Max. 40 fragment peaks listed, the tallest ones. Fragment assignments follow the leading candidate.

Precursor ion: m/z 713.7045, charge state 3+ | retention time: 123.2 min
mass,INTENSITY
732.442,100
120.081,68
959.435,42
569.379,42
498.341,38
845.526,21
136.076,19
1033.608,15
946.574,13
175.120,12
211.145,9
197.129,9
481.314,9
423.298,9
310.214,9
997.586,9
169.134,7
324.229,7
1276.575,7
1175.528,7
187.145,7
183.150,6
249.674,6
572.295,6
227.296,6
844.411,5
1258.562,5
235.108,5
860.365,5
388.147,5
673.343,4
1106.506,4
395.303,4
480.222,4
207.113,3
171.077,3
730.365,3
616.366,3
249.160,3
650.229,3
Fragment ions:
175.120	y1 +R
498.341	y4 +PLI
249.674	y4++
569.379	y5 +A
732.442	y6 +Y
845.526	y7 +L
946.574	y8 +T
1033.608	y9 +S
197.129	b2 +VP
310.214	b3 +I
423.298	b4 +I
572.295	b5 +C(+45.99)
673.343	b6 +T
730.365	b7 +G
844.411	b8 +N
959.435	b9 +D
1106.506	b10 +F
481.314	y4-NH3
1175.528	b11-H2O
1276.575	b12-H2O
169.134	a2
395.303	a4
183.150	internal PI-CO
207.113	internal FS-CO
211.145	internal PI
235.108	internal FS
324.229	internal PII
388.147	internal TGND
120.081	immonium F
136.076	immonium Y
Sequence: VPIIC(+45.99)TGNDFSTLYAPLIR
ID confidence: confident
Alternative assignments: n/a
Monoisotopic mass: 2138.0904 Da | Share of listed intensity explained: 91% | Backbone bonds with an ion: 15 of 18 | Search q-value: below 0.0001 | Observed mass: 2138.092 Da | Order not fixed by the main ion series: V1-P2, P16-I18

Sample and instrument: Sample organism: Arabidopsis thaliana. Sample conditions: strain: Col-0; material: seedlings, 7-day-old; extract: streptavidin pull-down of biotinylated proteins, on-bead trypsin digest. Proteins were cut into peptides with trypsin. Acquisition details: instrument Orbitrap Exploris 480, fragmentation HCD.